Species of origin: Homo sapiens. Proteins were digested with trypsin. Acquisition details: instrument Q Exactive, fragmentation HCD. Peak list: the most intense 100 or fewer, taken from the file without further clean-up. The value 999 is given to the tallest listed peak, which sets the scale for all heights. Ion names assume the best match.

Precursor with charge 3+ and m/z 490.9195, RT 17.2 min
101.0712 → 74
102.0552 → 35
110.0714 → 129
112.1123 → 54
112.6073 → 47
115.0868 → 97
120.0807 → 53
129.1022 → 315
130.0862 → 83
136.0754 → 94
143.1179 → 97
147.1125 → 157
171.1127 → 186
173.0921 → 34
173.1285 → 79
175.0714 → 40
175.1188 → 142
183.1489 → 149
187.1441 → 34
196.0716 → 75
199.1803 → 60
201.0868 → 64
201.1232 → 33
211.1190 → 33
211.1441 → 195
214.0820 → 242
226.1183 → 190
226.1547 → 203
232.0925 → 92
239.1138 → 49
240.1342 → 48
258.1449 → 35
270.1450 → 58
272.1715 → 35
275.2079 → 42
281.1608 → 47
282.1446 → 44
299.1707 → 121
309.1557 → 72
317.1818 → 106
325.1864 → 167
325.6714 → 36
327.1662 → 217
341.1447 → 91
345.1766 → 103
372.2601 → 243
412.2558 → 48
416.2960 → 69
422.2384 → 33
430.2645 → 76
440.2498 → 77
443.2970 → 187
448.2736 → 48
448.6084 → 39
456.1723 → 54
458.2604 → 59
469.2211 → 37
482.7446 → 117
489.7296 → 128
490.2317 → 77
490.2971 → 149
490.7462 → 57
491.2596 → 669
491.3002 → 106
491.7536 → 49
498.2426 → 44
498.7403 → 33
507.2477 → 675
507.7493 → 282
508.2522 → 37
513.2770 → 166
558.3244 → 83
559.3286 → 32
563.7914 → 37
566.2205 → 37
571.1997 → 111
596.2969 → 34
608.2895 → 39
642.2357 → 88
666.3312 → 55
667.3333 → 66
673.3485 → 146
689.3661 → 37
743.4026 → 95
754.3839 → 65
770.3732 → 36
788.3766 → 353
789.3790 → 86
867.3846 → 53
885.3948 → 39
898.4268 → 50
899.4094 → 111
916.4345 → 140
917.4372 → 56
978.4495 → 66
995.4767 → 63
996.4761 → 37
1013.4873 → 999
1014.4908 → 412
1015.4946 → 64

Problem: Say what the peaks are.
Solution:
| m/z | ion |
|---|---|
| 147.1125 | y1 +K |
| 275.2079 | y2 +K |
| 372.2601 | y3 +P |
| 443.2970 | y4 +A |
| 558.3244 | y5 +D |
| 673.3485 | y6 +D |
| 788.3766 | y7 +D |
| 916.4345 | y8 +Q |
| 1013.4873 | y9 +P |
| 507.2477 | y9 2+ |
| 563.7914 | y10 2+ +L |
| 171.1127 | b2 +IG |
| 258.1449 | b3 +S |
| 345.1766 | b4 +S |
| 458.2604 | b5 +L |
| 129.1022 | y1-H2O |
| 130.0862 | y1-NH3 |
| 770.3732 | y7-H2O |
| 898.4268 | y8-H2O |
| 899.4094 | y8-NH3 |
| 995.4767 | y9-H2O |
| 498.2426 | y9-H2O 2+ |
| 240.1342 | b3-H2O |
| 327.1662 | b4-H2O |
| 440.2498 | b5-H2O |
| 143.1179 | a2 |
| 317.1818 | a4 |
| 430.2645 | a5 |
| 173.1285 | SL-CO internal |
| 175.0714 | SS internal |
| 183.1489 | LP-CO internal |
| 201.1232 | SL internal |
| 211.1441 | LP internal |
| 214.0820 | GSS-H2O internal |
| 226.1183 | PQ internal |
| 226.1547 | PK internal |
| 232.0925 | GSS internal |
| 341.1447 | PQD internal |
| 456.1723 | PQDD internal |
| 571.1997 | PQDDD internal |
| 642.2357 | PQDDDA internal |
| 101.0712 | immonium Q |
| 498.7403 | y9-H2O 2+ isotope |
| 507.7493 | y9 2+ isotope |
| 508.2522 | y9 2+ 2nd isotope |
| 559.3286 | y5 isotope |
| 789.3790 | y7 isotope |
| 917.4372 | y8 isotope |
| 996.4761 | y9-H2O isotope |
| 1014.4908 | y9 isotope |
| 1015.4946 | y9 2nd isotope |

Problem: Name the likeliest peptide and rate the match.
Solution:
* IGSSLPQDDDAPKK: 0.99

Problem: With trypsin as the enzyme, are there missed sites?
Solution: 1, after K13.

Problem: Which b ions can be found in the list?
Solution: b2, b3, b4 and b5.

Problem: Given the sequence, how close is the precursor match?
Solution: The expected m/z is 490.9193, making the error +0.3 ppm.